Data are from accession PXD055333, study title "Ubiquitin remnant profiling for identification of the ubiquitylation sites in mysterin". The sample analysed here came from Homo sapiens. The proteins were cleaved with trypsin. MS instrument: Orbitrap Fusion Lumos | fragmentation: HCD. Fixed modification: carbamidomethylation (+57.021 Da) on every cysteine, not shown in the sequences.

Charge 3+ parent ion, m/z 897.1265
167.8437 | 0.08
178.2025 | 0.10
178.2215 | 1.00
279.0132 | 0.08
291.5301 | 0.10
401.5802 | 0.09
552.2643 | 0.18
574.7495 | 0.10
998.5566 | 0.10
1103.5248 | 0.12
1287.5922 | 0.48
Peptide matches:
  GIVATTK(+114.04)AAALQYPSPSAAQDMVER - 60%
Measured neutral mass: 2688.358 Da
Fragment assignments: 552.2643 -> y10 2+ | 998.5566 -> b10 | 1103.5248 -> y10 | 1287.5922 -> y12